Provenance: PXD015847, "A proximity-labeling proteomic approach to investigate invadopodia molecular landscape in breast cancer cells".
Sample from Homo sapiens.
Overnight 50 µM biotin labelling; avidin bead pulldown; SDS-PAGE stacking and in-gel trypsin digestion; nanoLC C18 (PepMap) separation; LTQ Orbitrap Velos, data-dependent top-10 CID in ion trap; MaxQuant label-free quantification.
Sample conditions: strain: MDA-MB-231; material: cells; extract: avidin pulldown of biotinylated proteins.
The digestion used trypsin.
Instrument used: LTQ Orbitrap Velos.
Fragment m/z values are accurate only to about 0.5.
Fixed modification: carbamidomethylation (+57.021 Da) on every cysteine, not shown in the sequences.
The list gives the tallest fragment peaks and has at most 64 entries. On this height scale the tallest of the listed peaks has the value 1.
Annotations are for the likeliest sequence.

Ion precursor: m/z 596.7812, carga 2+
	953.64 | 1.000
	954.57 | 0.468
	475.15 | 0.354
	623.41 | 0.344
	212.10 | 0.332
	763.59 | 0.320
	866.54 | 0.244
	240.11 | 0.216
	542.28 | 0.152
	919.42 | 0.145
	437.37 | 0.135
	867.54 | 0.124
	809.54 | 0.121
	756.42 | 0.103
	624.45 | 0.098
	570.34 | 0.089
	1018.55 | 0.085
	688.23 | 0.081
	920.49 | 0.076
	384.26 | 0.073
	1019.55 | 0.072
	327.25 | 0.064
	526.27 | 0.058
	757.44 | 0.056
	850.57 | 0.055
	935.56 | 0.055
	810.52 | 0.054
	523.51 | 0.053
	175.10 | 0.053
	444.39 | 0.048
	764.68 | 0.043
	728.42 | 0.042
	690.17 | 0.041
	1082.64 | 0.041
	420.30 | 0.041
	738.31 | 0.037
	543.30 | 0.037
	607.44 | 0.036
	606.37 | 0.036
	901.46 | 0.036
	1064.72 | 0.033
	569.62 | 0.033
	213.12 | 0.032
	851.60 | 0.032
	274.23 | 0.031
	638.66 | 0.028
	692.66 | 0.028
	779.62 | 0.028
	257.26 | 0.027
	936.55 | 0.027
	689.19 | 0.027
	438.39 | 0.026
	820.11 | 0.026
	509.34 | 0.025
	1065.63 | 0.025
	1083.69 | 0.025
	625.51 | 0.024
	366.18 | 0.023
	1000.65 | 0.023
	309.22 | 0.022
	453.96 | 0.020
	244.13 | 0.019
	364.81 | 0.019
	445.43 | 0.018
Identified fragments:
- 175.10: y1 +R
- 274.23: y2 +V
- 437.37: y3 +Y
- 623.41: y4 +W
- 809.54: y5 +W
- 866.54: y6 +G
- 953.64: y7 +S
- 1064.72: y8 +E[Dehydrated]
- 240.11: b2 +QE[Dehydrated]
- 327.25: b3 +S
- 384.26: b4 +G
- 570.34: b5 +W
- 756.42: b6 +W
- 919.42: b7 +Y
- 1018.55: b8 +V
- 257.26: y2-NH3
- 420.30: y3-NH3
- 606.37: y4-NH3
- 935.56: y7-H2O
- 309.22: b3-H2O
- 366.18: b4-H2O
- 738.31: b6-H2O
- 901.46: b7-H2O
- 212.10: a2
- 542.28: a5
- 728.42: a6
- 438.39: y3 M+1
- 624.45: y4 M+1
- 757.44: b6 M+1
- 810.52: y5 M+1
- 867.54: y6 M+1
- 920.49: b7 M+1
- 954.57: y7 M+1
- 1065.63: y8 M+1
Best match: QE[Dehydrated]SGWWYVR
Conf.: likely
Other possibilities: none
Measured neutral mass: 1191.548 Da